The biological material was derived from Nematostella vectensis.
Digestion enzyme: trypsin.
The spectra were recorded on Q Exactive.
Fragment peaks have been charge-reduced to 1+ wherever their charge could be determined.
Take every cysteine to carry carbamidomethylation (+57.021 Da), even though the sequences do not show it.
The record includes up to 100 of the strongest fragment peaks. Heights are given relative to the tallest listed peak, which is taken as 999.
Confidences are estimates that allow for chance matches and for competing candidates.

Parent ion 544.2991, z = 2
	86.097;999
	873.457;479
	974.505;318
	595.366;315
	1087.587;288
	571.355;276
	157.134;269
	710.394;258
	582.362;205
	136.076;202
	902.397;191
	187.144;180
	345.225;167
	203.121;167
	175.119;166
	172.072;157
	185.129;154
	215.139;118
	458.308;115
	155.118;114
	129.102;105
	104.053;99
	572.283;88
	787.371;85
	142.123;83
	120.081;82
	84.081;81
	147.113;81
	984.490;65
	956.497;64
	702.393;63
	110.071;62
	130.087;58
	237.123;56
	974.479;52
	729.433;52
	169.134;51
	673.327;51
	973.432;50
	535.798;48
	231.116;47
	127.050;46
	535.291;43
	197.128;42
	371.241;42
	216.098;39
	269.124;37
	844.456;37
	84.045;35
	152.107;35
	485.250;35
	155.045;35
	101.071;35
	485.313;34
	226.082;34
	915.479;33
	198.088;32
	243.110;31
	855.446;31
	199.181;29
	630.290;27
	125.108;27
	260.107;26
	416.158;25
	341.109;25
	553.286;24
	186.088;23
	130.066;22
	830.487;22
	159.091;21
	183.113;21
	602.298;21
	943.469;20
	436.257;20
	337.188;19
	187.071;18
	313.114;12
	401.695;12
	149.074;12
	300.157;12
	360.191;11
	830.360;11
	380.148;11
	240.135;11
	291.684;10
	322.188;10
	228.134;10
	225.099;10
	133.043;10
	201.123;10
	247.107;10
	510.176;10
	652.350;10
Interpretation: LTYDHIGLR (99%)
Mods: none; Chemical formula: C49H78N14O14; Bonds covered: 7 of 8; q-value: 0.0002; From protein: NIPSNAP domain-containing protein (NEMVEDRAFT_v1g186249, A7S6D8); Location: 51-59; Organism: Nematostella vectensis; Residues whose order the peaks leave open: G7-L8
Peak labels: 86.097 = Imm-L/I, 110.071 = Imm-H, 136.076 = Imm-Y, 175.119 = y1, 187.144 = a2, 197.128 = b2-H2O, 215.139 = b2, 345.225 = y3, 360.191 = b3-H2O, 380.148 = internal TYD, 416.158 = internal YDH, 458.308 = y4, 535.291 = p-H2O 2+, 595.366 = y5, 630.290 = b5, 710.394 = y6, 855.446 = y7-H2O, 873.457 = y7, 956.497 = y8-H2O, 974.505 = y8, 1087.587 = p